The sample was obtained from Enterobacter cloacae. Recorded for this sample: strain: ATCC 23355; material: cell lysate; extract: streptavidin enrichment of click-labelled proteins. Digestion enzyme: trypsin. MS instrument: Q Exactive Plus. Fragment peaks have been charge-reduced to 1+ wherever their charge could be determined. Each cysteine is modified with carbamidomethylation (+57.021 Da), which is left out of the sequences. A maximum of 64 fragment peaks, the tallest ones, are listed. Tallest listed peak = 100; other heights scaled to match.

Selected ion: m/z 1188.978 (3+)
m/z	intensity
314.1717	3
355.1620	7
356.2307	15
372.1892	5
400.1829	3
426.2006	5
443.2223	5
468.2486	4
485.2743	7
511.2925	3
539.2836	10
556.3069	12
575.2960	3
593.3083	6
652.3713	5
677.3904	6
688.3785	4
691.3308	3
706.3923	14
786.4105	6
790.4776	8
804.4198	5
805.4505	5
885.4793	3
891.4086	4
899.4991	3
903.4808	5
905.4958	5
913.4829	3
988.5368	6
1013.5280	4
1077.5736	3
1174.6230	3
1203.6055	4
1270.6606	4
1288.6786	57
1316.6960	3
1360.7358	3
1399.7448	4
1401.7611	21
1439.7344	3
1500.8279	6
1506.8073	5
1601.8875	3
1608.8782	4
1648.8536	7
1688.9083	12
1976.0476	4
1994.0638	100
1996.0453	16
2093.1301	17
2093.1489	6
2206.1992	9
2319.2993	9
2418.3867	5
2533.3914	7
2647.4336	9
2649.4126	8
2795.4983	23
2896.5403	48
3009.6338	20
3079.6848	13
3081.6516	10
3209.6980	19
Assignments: y(6) = 677.3904 | y(7) = 790.4776 | y(8) = 905.4958 | y(10) = 1077.5736 | y(12) = 1288.6786 | y(13) = 1401.7611 | y(14) = 1500.8279 | y(15) = 1601.8875 | y(16) = 1688.9083 | y(17)^2 = 913.4829 | y(19) = 1994.0638 | y(20) = 2093.1301 | y(21) = 2206.1992 | y(22) = 2319.2993 | y(23) = 2418.3867 | y(24) = 2533.3914 | y(26) = 2795.4983 | y(27) = 2896.5403 | y(28) = 3009.6338 | y(30) = 3209.6980 | b(3) = 356.2307 | b(4) = 485.2743 | b(5) = 556.3069 | y(12)-H2O = 1270.6606 | y(19)-H2O = 1976.0476 | y(19)-H2O^2 = 988.5368 | b(4)-NH3 = 468.2486 | b(6)-NH3 = 652.3713 | b(8)-H2O = 899.4991 | int(EAL) = 314.1717 | int(AK[+43.0058]E) = 372.1892 | int(PAHSTV) = 593.3083
Candidate sequences: {"IAK[+43.0058]EALTFDDVLLVPAHSTVLPNTADLSTQLTK": "90%"}
Modifications: carbamylation on K3
Molecular formula: C159H262N40O52
Calculated mass: 3563.9087 Da
Cleavages seen: 21 of 32
Neutral mass: 3563.912 Da
Stretches of unproven order: I1-K3, F8-D9, P15-A16, P22-N23, T24-A25, S28-K33